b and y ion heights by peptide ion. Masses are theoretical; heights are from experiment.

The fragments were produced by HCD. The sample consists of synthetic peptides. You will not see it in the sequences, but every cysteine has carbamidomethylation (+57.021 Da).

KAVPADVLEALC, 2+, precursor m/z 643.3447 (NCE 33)
<p m="179.048" h="100"/>[y1] <p m="292.133" h="27"/>[y2] <p m="994.557" h="17"/>[b10] <p m="299.208" h="15"/>[b3] <p m="681.393" h="13"/>[b7] <p m="923.520" h="11"/>[b9] <p m="462.263" h="7"/>[b9++] <p m="794.477" h="7"/>[b8] <p m="397.742" h="6"/>[b8++] <p m="1107.641" h="6"/>[b11]
<p m="582.325" h="5"/>[b6] <p m="363.170" h="3"/>[y3] <p m="341.200" h="2"/>[b7++] <p m="497.782" h="2"/>[b10++] <p m="200.139" h="1"/>[b2] <p m="467.298" h="1"/>[b5] <p m="987.482" h="1"/>[y9]

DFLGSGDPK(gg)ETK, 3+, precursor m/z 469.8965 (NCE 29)
<p m="716.394" h="100"/>[y5] <p m="358.701" h="63"/>[y5++] <p m="263.103" h="51"/>[b2] <p m="248.160" h="21"/>[y2] <p m="1032.496" h="20"/>[y9] <p m="516.751" h="18"/>[y9++] <p m="888.442" h="18"/>[y7] <p m="488.241" h="16"/>[y8++] <p m="975.474" h="13"/>[y8] <p m="147.113" h="12"/>[y1]
<p m="573.293" h="10"/>[y10++] <p m="619.341" h="9"/>[y4] <p m="377.203" h="8"/>[y3] <p m="831.421" h="8"/>[y6] <p m="416.214" h="7"/>[y6++] <p m="444.725" h="6"/>[y7++] <p m="376.187" h="5"/>[b3] <p m="433.208" h="2"/>[b4]

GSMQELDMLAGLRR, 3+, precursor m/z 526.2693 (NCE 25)
<p m="587.324" h="100"/>[y10++] <p m="651.353" h="100"/>[y11++] <p m="522.803" h="46"/>[y9++] <p m="716.874" h="35"/>[y12++] <p m="466.261" h="18"/>[y8++] <p m="408.747" h="11"/>[y7++] <p m="145.061" h="9"/>[b2] <p m="276.101" h="3"/>[b3] <p m="404.160" h="3"/>[b4] <p m="175.119" h="2"/>[y1]
<p m="533.202" h="2"/>[b5] <p m="343.227" h="1"/>[y6++]